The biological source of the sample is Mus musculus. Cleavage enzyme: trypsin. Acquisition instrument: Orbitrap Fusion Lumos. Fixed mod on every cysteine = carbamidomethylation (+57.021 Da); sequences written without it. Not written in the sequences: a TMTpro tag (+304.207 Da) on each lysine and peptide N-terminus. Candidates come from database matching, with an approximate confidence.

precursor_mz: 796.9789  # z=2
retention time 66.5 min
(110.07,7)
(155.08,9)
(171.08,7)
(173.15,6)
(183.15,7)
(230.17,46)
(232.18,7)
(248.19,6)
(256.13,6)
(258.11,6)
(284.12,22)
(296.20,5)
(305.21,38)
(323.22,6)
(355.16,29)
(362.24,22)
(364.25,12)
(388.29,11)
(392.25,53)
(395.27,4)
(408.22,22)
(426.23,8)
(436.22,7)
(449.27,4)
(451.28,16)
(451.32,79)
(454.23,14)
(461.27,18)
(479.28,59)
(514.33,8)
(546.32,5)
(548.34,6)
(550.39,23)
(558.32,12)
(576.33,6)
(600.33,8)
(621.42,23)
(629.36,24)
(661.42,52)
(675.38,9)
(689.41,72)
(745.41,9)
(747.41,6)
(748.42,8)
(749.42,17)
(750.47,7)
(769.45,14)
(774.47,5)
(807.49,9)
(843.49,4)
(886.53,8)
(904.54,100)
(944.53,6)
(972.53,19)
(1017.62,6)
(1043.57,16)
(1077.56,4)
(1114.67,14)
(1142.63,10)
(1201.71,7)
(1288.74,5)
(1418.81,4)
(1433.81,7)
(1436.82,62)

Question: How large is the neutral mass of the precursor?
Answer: Subtract 1.00728 from the m/z and multiply the result by 2: 1591.943 Da.

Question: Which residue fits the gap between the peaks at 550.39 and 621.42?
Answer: It works out to 71.03, which fits alanine (A) (residue mass 71.04).

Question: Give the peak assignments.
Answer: 451.32 = y1+ +K | 550.39 = y2+ +V | 621.42 = y3+ +A | 750.47 = y4+ +E | 807.49 = y5+ +G | 904.54 = y6+ +P | 1017.62 = y7+ +L | 1114.67 = y8+ +P | 1201.71 = y9+ +S | 392.25 = b1+ +S | 479.28 = b2+ +S | 576.33 = b3+ +P | 689.41 = b4+ +L | 843.49 = b6+ +PG | 972.53 = b7+ +E | 1043.57 = b8+ +A | 1142.63 = b9+ +V | 886.53 = y6-H2O+ | 461.27 = b2-H2O+ | 558.32 = b3-H2O+ | 364.25 = a1+ | 451.28 = a2+ | 548.34 = a3+ | 661.42 = a4+ | 944.53 = a7+ | 155.08 = internal PG | 258.11 = internal GEA | 284.12 = internal PGE | 355.16 = internal PGEA | 454.23 = internal PGEAV | 305.21 = whole tag

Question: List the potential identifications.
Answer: SSPLPGEAVK
Confidence in the match: high

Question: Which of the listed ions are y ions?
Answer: y1, y2, y3, y4, y5, y6, y7, y8 and y9.

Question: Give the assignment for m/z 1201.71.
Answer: The peak at m/z 1201.71 is the ion y9+, which here means the last 9 residues (SPLPGEAVK), charge 1+.

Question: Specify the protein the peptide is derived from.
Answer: Filamin-B (Flnb, Q80X90), residues 885 to 894.

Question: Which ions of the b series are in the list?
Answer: b1, b2, b3, b4, b6, b7, b8 and b9.